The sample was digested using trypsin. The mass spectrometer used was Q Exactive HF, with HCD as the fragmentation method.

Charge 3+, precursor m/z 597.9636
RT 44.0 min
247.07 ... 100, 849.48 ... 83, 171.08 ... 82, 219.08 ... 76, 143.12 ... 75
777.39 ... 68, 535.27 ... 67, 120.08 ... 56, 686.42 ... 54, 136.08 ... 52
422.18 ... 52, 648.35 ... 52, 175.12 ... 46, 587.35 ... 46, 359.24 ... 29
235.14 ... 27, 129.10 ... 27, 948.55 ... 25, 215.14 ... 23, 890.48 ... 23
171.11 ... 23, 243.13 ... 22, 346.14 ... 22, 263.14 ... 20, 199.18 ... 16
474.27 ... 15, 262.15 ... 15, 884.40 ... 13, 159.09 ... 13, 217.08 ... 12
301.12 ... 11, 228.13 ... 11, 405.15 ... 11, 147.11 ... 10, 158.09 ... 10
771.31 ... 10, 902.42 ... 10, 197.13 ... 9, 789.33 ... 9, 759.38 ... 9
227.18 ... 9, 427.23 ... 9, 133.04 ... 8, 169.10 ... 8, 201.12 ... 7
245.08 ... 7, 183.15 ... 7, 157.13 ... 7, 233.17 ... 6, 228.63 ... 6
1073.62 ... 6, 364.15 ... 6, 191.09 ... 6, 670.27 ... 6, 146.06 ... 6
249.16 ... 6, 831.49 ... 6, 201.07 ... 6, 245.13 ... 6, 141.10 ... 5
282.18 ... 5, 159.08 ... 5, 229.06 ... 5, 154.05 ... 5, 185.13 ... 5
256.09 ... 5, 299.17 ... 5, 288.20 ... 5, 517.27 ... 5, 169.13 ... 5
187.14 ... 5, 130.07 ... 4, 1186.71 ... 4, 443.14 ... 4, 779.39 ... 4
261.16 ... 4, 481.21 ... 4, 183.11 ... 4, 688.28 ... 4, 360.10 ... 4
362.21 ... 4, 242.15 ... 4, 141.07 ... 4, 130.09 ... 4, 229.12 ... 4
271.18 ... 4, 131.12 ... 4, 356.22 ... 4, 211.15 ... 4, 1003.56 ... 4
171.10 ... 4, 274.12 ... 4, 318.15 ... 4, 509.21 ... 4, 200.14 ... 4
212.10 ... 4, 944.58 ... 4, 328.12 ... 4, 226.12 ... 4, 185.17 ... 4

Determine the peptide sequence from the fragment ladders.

The precursor's neutral mass is 1790.869 Da, given m/z 597.9636 and charge 3+.

Starting from water plus a proton (19.018), the y series reads from the C-terminus:
y1 175.12: +156.10 = R
y2 262.15: +87.03 = S
y3 422.18: +160.03 = C(+57.02)
y4 535.27: +113.09 = L/I
y5 648.35: +113.08 = L/I
y6 777.39: +129.04 = E
y7 890.48: +113.09 = L/I
y8 1003.56: +113.08 = L/I
The whole peptide (MH+) lies 788.32 above the last y ion, matching unidentified residues

b series, N-terminal residue first, counted from a proton (1.007):
b2 171.11: +170.10 = perhaps A + V, or G + L/I (order unknown)
b3 228.13: +57.02 = G
b(n) 688.28: +460.15 = unidentified residues
b(n) 789.33: +101.05 = T
b(n) 902.42: +113.09 = L/I

What the steps support is {170.10}G{460.15}TLLELLC[Carbamidomethyl]SR; they leave the rest open. Any L could be I.

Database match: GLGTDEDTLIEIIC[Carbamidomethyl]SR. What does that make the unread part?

GL weighs 170.106, for the gap of 170.10.
TDED weighs 460.144, for the gap of 460.15.
Peptide mass: 1790.872 Da (calculated).

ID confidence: firm, 99%
Peak identities: 175.12 is y1, 262.15 is y2, 422.18 is y3, 535.27 is y4, 648.35 is y5, 777.39 is y6, 890.48 is y7, 1003.56 is y8, 171.11 is b2, 228.13 is b3, 688.28 is b7, 789.33 is b8, 902.42 is b9, 158.09 is y1-NH3, 245.13 is y2-NH3, 405.15 is y3-NH3, 759.38 is y6-H2O, 670.27 is b7-H2O, 771.31 is b8-H2O, 884.40 is b9-H2O, 143.12 is a2, 200.14 is a3, 356.22 is internal LIE, 360.10 is internal DED, 133.04 is imm. C(cam)